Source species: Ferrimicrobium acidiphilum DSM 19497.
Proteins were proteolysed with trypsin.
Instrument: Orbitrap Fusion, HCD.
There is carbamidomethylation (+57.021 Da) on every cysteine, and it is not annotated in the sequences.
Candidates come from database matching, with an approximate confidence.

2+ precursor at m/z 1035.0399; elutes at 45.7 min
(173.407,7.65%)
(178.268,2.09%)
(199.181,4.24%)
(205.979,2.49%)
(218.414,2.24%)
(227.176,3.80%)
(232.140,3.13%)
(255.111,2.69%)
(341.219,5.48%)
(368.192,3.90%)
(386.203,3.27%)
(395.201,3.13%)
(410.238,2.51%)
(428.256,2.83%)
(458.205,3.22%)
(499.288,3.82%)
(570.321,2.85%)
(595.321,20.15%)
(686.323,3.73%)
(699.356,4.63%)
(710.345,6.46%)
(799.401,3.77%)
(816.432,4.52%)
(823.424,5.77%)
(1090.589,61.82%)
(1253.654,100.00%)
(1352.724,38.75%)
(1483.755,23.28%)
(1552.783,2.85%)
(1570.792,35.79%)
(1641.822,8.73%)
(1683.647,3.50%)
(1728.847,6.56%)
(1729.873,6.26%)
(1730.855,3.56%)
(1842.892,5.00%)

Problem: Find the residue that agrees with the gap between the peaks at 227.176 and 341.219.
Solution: With a residue mass of 114.043, asparagine (N) matches the gap of 114.043.

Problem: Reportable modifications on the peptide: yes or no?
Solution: None to report.

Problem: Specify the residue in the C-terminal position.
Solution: That is arginine (R).

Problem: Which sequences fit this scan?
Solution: LINSASMVYGPLLDSLYGR
Estimated confidence: 0.99

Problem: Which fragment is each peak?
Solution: y2 = 232.140, y3 = 395.201, y5 = 595.321, y6 = 710.345, y7 = 823.424, y10 = 1090.589, y11 = 1253.654, y12 = 1352.724, y13 = 1483.755, y14 = 1570.792, y15 = 1641.822, y16 = 1728.847, y17 = 1842.892, b2 = 227.176, b3 = 341.219, b4 = 428.256, b5 = 499.288, b8 = 816.432, y14-18 = 1552.783, b4-18 = 410.238, b7-18 = 699.356, b8-17 = 799.401, a2 = 199.181, int. INSA = 386.203

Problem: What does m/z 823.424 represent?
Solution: Ion y7 is the peak at m/z 823.424: the last 7 residues (LDSLYGR), charge 1+.

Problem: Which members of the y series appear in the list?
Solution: y2, y3, y5, y6, y7, y10, y11, y12, y13, y14, y15, y16 and y17.

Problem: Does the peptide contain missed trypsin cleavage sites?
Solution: Missed sites: 0.

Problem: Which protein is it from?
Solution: Hydroxyacylglutathione hydrolase (gloB1, A0A0D8FVL8), residues 105 to 123.